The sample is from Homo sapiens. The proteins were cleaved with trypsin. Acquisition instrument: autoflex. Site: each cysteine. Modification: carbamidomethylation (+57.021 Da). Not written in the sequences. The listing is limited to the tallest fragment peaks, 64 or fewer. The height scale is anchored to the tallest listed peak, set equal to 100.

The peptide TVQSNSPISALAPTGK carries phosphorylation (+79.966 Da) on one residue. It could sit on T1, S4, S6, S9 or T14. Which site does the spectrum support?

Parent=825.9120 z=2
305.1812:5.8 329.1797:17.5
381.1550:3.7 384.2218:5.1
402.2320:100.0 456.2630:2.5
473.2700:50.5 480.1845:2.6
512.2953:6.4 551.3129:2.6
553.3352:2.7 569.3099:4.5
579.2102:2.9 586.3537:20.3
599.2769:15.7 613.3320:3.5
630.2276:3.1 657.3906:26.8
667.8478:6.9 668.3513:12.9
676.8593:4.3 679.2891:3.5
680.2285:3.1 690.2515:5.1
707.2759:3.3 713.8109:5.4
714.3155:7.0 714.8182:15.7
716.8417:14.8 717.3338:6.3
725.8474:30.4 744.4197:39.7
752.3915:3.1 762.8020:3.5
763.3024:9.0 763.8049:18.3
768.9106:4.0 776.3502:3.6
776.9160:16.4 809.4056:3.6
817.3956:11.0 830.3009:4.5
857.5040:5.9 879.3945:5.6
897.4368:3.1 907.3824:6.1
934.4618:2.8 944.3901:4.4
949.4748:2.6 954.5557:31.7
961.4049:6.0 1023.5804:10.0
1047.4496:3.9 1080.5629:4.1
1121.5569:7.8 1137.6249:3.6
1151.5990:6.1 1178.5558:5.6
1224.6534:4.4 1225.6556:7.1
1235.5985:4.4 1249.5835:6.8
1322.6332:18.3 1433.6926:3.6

The modification is placed on S6, which gives TVQSNS[Phospho]PISALAPTGK. Ion(s) y_11 at 1121.5569 and y_12 at 1235.5985: match for S6, no match for S4. Judged by y_8 at 744.4197, b_8 at 907.3824 and y_10 at 954.5557, the fit is to S6 and not to S9. On the basis of b_3 at 329.1797, y_14²⁺ at 725.8474 and y_13 at 1322.6332, the site that fits is S6, not T1.

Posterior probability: 0.99
Identified fragments:
305.18: y_3
329.18: b_3
384.22: y_4-H2O
402.23: y_4
473.27: y_5
512.30: y_11-H3PO4²⁺
553.34: internal PISALA
569.31: y_12-H3PO4²⁺
586.35: y_6
599.28: b_6-H3PO4
657.39: y_7
676.86: y_14-H3PO4²⁺
680.23: b_6-NH3
716.84: y_14-H2O²⁺
717.33: y_14-NH3²⁺
725.85: y_14²⁺
744.42: y_8
776.92: precursor-H3PO4²⁺
809.41: b_8-H3PO4
817.40: precursor-NH3²⁺
857.50: y_9
879.39: a_8
907.38: b_8
954.56: y_10
1023.58: y_11-H3PO4
1047.45: b_10-H2O
1080.56: b_11-H3PO4
1121.56: y_11
1137.62: y_12-H3PO4
1151.60: b_12-H3PO4
1178.56: b_11
1224.65: y_13-H3PO4
1235.60: y_12
1249.58: b_12
1322.63: y_13